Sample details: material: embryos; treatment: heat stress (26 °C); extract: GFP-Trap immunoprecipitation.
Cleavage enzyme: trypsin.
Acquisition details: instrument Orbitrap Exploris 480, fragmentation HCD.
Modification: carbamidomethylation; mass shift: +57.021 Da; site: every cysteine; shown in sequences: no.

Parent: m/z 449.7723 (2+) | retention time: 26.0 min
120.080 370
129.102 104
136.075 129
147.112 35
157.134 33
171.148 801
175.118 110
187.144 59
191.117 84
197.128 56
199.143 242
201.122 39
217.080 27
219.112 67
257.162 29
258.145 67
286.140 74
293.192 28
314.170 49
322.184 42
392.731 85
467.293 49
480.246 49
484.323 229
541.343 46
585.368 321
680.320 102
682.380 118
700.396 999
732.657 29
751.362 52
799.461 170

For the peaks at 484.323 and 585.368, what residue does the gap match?
Subtraction gives 101.045, which matches the residue mass of threonine (T) (101.048).

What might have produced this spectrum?
VVDTPVIR
Assignment confidence: near certain

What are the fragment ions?
171.15: a2, 175.12: y1, 197.13: int(PV), 199.14: b2, 217.08: int(DT), 293.19: y5(2+), 314.17: b3, 467.29: y4-NH3, 484.32: y4, 585.37: y5, 682.38: y6-H2O, 700.40: y6, 799.46: y7

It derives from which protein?
Mitogen-activated protein kinase kinase kinase nsy-1 (nsy-1, Q21029), residues 311 to 318.